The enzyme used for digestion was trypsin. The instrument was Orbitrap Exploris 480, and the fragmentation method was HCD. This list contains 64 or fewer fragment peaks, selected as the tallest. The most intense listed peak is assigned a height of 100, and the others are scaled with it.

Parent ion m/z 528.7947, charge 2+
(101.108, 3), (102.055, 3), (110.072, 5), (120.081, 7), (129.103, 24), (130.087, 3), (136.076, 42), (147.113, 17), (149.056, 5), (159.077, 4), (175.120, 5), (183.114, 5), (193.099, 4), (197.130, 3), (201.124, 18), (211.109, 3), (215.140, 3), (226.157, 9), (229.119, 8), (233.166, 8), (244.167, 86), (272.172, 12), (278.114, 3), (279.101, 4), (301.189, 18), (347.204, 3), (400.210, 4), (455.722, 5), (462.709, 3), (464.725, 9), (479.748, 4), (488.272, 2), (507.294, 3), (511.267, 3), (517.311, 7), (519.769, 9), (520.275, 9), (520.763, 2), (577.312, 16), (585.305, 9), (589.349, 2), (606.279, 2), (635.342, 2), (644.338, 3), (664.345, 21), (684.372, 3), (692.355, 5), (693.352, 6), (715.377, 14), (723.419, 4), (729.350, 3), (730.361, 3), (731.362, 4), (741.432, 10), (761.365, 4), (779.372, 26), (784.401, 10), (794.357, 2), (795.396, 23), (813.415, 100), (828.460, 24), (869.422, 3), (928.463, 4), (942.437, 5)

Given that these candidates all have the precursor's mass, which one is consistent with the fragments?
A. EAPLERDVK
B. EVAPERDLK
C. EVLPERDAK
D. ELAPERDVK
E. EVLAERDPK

(E)
Per candidate, the matched b and y ions number 2 for A, 3 for B, 4 for C, 2 for D and 7 for E.

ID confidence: 98%
Labelled peaks:
813.415,b(7)
244.167,y(2)
129.103,y(1)-H2O
828.460,y(7)
795.396,b(7)-H2O
201.124,a(2)
147.113,y(1)
715.377,y(6)
520.275,parent-NH3²⁺
226.157,y(2)-H2O
229.119,b(2)
130.087,y(1)-NH3
101.108,immonium K
644.338,y(5)
102.055,a(1)
211.109,b(2)-H2O